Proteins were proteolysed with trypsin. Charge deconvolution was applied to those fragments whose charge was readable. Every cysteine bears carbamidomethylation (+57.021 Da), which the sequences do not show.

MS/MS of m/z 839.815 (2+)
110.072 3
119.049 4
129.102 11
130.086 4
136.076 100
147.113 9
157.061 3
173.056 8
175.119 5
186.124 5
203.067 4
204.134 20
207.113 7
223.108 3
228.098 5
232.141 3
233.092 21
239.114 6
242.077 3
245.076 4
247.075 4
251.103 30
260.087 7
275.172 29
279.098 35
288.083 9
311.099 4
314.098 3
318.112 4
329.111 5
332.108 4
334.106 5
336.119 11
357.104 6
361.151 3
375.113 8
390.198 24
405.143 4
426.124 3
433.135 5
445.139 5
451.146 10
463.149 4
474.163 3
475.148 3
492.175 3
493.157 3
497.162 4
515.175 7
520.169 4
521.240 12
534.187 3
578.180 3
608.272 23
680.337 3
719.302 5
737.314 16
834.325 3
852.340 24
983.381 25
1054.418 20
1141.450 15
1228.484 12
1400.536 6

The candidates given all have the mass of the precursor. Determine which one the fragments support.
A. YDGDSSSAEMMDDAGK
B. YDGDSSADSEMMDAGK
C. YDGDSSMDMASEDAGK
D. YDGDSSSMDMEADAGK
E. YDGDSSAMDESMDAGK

E: YDGDSSAMDESMDAGK. Matching the b and y ions to the spectrum gives 11 for A, 13 for B, 11 for C, 11 for D and 16 for E.

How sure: firm
Assignments: 136.076 [imm Y] | 279.098 [b(2)] | 251.103 [a(2)] | 275.172 [y(3)] | 983.381 [y(9)] | 852.340 [y(8)] | 390.198 [y(4)] | 608.272 [y(6)] | 204.134 [y(2)] | 1054.418 [y(10)] | 737.314 [y(7)] | 1141.450 [y(11)] | 521.240 [y(5)] | 1228.484 [y(12)] | 129.102 [y(1)-18] | 336.119 [b(3)] | 451.146 [b(4)] | 147.113 [y(1)] | 288.083 [internal-DGD] | 173.056 [internal-DG] | 375.113 [internal-DGDS] | 260.087 [internal-GDS] | 1400.536 [y(14)] | 186.124 [y(2)-18] | 334.106 [internal-SMD] | 719.302 [y(7)-18] | 433.135 [b(4)-18] | 332.108 [internal-DES] | 130.086 [y(1)-17] | 247.075 [internal-MD] | 463.149 [internal-MDES] | 405.143 [internal-SAMD] | 520.169 [b(5)-18] | 245.076 [internal-DE] | 318.112 [b(3)-18] | 203.067 [internal-DS] | 242.077 [internal-GDS-18] | 314.098 [internal-DES-18] | 834.325 [y(8)-18]